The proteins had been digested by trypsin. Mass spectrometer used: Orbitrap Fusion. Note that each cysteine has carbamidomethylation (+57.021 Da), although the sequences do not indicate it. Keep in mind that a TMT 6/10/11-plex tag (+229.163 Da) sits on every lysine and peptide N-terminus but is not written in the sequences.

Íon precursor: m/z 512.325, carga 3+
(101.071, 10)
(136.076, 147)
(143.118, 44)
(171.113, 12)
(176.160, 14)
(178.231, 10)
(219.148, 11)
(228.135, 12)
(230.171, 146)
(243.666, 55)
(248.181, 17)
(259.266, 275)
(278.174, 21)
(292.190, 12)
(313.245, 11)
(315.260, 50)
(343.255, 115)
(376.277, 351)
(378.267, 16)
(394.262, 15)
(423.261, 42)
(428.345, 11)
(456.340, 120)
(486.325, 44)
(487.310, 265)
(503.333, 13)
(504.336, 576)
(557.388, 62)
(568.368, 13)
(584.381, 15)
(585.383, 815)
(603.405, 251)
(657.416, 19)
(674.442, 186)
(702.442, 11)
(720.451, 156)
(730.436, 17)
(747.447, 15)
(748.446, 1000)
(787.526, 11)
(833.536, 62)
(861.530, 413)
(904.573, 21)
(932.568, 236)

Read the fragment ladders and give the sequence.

For precursor m/z 512.325 and charge 3+: neutral mass 1533.953 Da.

Start at 19.018 (water plus a proton) and follow the y series from the C-terminus:
y1 376.277: +357.259 = K(+229.16)
y2 504.336: +128.059 = Q
y3 603.405: +99.069 = V
y4 674.442: +71.037 = A
y5 787.526: +113.084 = L/I
Subtracting the last y ion from MH+: 747.43 = a gap, not read here

From the N-terminus, the b series, with one proton (1.007) as its origin:
b1 343.255: +342.248 = L/I with the terminal +229.16
b2 456.340: +113.085 = L/I
b3 585.383: +129.043 = E
b4 748.446: +163.063 = Y
b5 861.530: +113.084 = L/I
b6 932.568: +71.038 = A
Remainder from the last b ion to MH+ minus water: 584.38 = a gap, not read here

Match = ILEYLAVQK, mass (calc.) = 1533.954 Da. Telling L from I takes more than these masses.

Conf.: high, 99%
Assignments:
imm. Q 101.07
imm. Y 136.08
int AV-28 143.12
int AV 171.11
int VQ 228.14
tag ion 230.17
a1 315.26
b1 343.26
y1 376.28
y5^2 394.26
a2 428.35
b2 456.34
y2-18 486.33
y2-17 487.31
y2 504.34
a3 557.39
b3 585.38
y3 603.41
y4-17 657.42
y4 674.44
a4 720.45
b4-18 730.44
b4 748.45
y5 787.53
a5 833.54
b5 861.53
a6 904.57
b6 932.57